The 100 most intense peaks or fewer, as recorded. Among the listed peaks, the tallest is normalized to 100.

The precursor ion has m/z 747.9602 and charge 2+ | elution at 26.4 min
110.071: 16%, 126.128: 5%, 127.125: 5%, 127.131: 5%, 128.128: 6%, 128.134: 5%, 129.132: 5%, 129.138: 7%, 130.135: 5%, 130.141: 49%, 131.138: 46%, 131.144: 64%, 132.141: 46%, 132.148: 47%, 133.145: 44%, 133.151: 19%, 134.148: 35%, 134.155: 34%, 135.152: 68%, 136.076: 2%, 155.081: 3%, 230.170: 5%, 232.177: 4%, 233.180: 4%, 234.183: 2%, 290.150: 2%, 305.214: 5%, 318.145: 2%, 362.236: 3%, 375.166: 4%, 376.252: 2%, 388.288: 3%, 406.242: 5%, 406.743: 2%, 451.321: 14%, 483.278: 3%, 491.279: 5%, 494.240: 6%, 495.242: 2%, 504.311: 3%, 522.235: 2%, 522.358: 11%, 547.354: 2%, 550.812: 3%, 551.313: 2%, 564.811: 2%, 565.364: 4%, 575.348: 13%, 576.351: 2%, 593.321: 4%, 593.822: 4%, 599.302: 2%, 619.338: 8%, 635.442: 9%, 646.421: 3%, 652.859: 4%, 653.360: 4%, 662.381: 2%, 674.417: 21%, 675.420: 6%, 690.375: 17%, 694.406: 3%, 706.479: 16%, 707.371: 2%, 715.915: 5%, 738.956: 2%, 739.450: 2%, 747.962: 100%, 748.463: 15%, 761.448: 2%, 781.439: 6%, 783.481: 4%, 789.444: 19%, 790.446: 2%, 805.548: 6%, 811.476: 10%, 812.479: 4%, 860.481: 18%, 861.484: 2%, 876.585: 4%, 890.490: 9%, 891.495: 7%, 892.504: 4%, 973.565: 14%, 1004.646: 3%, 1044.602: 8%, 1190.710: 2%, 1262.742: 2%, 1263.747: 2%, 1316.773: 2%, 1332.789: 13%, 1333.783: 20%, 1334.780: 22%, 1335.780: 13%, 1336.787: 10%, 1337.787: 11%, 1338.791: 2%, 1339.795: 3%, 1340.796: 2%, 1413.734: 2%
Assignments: 451.321 is y1, 522.358 is y2, 635.442 is y3, 706.479 is y4, 805.548 is y5, 876.585 is y6, 1004.646 is y7, 362.236 is b1, 491.279 is b2, 619.338 is b3, 690.375 is b4, 789.444 is b5, 860.481 is b6, 973.565 is b7, 1044.602 is b8, 662.381 is a4, 761.448 is a5, 738.956 is p-H2O^2, 747.962 is p^2, 305.214 is intact tag, 126.128 is tag reporter, 127.125 is tag reporter, 127.131 is tag reporter, 128.128 is tag reporter, 128.134 is tag reporter, 129.132 is tag reporter, 129.138 is tag reporter, 130.135 is tag reporter, 130.141 is tag reporter, 131.138 is tag reporter, 131.144 is tag reporter, 132.141 is tag reporter, 132.148 is tag reporter, 133.145 is tag reporter, 133.151 is tag reporter, 134.148 is tag reporter, 134.155 is tag reporter, 135.152 is tag reporter, 748.463 is p^2 M+1, 790.446 is b5 M+1, 861.484 is b6 M+1
Possible peptides:
1. [TMTpro]-GEQAVALAK[TMTpro] - 99%
Chemical formula: C54[13C]14H117N13[15N]4O19 | Monoisotopic mass: 1493.9063 Da | Intensity explained: 72% | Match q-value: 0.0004 | Source protein: Propionyl-CoA carboxylase alpha chain, mitochondrial (Pcca, Q91ZA3) | Taxon: Mus musculus | Observed mass: 1493.906 Da | Peptide ends: one end was not made by the enzyme

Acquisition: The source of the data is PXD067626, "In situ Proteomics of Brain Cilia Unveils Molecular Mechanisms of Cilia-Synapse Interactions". organism=Mus musculus. Streptavidin bead enrichment of biotinylated proteins, on-bead trypsin digestion, TMTpro labelling, pooling, high-pH reversed-phase fractionation (6 or 12 fractions); nanoLC on Accucore C18 with FAIMS on Orbitrap Exploris 480 or Ascend, HCD MS2. Sample details: extract: streptavidin-enriched biotinylated proteins; fraction: fraction 5. Enzyme: trypsin. Which fragmentation method? HCD.